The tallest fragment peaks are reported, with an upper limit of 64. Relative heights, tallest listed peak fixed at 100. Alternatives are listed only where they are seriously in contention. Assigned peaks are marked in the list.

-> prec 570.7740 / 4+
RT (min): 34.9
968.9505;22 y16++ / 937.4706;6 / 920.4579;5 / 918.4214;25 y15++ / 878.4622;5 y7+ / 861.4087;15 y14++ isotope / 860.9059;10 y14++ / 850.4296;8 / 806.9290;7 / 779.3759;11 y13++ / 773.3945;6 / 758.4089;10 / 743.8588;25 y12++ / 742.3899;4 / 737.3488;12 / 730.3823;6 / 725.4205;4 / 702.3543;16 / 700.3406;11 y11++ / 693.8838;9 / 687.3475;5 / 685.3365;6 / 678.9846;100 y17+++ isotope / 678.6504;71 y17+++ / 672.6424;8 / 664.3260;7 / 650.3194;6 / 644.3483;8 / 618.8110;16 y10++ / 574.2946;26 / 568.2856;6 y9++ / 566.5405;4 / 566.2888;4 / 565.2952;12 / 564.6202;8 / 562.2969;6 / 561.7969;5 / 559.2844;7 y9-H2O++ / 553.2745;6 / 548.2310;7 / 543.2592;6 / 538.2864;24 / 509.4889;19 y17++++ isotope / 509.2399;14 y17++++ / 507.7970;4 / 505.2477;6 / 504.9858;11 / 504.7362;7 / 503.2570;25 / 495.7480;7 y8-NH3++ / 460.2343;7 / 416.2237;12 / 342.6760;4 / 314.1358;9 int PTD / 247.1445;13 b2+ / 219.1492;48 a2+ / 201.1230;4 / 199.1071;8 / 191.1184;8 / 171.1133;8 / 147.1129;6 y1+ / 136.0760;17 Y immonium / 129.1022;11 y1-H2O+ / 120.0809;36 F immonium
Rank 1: FVPTDYASYTQEHYRFAGK (confidence 99%)
Calculated mass: 2279.0647 Da; Matched intensity: 60%; Cleavages seen: 11 of 18; Order not shown by the fragments: F1-V2, Q11-E12, H13-G18

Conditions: The sample: run type: standard. Acquired with HCD fragmentation. Sample: chemically synthesised peptides.